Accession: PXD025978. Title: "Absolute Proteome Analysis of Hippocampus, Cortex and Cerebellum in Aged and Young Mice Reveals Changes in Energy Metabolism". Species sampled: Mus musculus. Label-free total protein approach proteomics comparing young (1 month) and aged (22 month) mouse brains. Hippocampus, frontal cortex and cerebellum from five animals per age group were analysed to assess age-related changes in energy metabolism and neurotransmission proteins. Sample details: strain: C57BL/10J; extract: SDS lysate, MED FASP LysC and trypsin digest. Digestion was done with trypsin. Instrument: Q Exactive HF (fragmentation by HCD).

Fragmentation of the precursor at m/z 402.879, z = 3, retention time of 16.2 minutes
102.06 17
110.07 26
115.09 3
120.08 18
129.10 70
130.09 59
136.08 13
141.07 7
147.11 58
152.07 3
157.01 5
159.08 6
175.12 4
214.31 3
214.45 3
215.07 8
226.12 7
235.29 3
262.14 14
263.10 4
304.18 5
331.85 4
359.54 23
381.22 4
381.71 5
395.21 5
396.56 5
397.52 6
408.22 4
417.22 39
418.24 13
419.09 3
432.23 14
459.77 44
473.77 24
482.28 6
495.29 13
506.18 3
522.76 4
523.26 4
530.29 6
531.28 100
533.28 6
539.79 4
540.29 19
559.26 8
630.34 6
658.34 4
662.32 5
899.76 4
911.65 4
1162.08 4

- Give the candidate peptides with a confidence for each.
  FRQIEDDRK
How sure: 95%
Could also be: none close

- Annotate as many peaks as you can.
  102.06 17 immonium E
110.07 26 n/a
115.09 3 n/a
120.08 18 immonium F
129.10 70 y1-H2O
130.09 59 y1-NH3
136.08 13 n/a
141.07 7 n/a
147.11 58 y1
152.07 3 n/a
157.01 5 n/a
159.08 6 n/a
175.12 4 n/a
214.31 3 n/a
214.45 3 n/a
215.07 8 n/a
226.12 7 n/a
235.29 3 n/a
262.14 14 n/a
263.10 4 n/a
304.18 5 b2
331.85 4 n/a
359.54 23 n/a
381.22 4 n/a
381.71 5 n/a
395.21 5 n/a
396.56 5 n/a
397.52 6 n/a
408.22 4 n/a
417.22 39 n/a
418.24 13 y3
419.09 3 n/a
432.23 14 b3
459.77 44 n/a
473.77 24 n/a
482.28 6 n/a
495.29 13 n/a
506.18 3 n/a
522.76 4 n/a
523.26 4 n/a
530.29 6 y8²⁺
531.28 100 n/a
533.28 6 y4
539.79 4 n/a
540.29 19 n/a
559.26 8 n/a
630.34 6 n/a
658.34 4 n/a
662.32 5 y5
899.76 4 n/a
911.65 4 n/a
1162.08 4 n/a

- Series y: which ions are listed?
  y1, y3, y4, y5 and y8.

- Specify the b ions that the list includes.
  b2 and b3.